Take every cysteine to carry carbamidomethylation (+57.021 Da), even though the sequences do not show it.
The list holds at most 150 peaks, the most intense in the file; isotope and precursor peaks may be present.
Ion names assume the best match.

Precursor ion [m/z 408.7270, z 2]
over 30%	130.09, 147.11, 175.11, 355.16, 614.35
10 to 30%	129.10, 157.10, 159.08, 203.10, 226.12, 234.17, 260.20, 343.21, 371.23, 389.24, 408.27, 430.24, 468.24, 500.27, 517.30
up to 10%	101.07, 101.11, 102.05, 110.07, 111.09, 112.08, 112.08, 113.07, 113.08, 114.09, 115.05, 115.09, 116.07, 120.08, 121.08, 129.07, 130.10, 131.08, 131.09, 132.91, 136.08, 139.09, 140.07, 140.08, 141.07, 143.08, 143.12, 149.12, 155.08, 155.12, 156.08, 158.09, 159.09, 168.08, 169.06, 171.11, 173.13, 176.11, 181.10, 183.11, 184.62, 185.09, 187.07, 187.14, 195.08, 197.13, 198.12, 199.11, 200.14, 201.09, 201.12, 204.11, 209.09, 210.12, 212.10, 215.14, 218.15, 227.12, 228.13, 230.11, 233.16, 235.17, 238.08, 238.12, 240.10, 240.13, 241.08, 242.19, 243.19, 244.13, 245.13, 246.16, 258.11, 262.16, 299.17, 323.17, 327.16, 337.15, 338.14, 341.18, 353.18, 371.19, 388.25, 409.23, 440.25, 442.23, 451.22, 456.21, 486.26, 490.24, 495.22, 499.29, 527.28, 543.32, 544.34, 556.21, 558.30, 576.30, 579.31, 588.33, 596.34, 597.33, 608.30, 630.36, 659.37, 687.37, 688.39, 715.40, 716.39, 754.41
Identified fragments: 147.11 [y_1 +K]; 260.20 [y_2 +L]; 389.24 [y_3 +E]; 517.30 [y_4 +Q]; 614.35 [y_5 +P]; 715.40 [y_6 +T]; 203.10 [b_2 +TT]; 129.10 [y_1-H2O]; 130.09 [y_1-NH3]; 242.19 [y_2-H2O]; 499.29 [y_4-H2O]; 500.27 [y_4-NH3]; 596.34 [y_5-H2O]; 597.33 [y_5-NH3]; 299.17 [y_5-NH3++]; 185.09 [b_2-H2O]; 175.11 [a_2]; 171.11 [TP-CO internal]; 181.10 [TP-H2O internal]; 198.12 [PQ-CO internal]; 199.11 [TP internal]; 226.12 [PQ internal]; 230.11 [QE-CO internal]; 240.10 [QE-H2O internal]; 258.11 [QE internal]; 327.16 [TPQ internal]; 337.15 [PQE-H2O internal]; 353.18 [QEL-H2O internal]; 355.16 [PQE internal]; 371.19 [QEL internal]; 456.21 [TPQE internal]; 468.24 [PQEL internal]; 101.07 [imm Q]; 101.11 [imm K]; 102.05 [imm E]; 130.10 [y_1-H2O M+1]; 131.09 [y_1-NH3 M+1]; 176.11 [a_2 M+1]; 204.11 [b_2 M+1]; 227.12 [PQ internal M+1]; 243.19 [y_2-H2O M+1]
Interpretation: TTPQELK
Estimated confidence: 0.50
Lower-ranked matches: TTPQEIK 0.50
Mass alone cannot separate the I and L versions.

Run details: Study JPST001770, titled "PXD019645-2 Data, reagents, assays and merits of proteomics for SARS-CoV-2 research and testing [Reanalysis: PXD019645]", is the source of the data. Cell line proteomes, deep-scale with peptide fractionation; LC-MS/MS on an Orbitrap Fusion Lumos; reanalysed with MaxQuant. Proteolytic enzyme: trypsin. Which instrument? Orbitrap Fusion Lumos.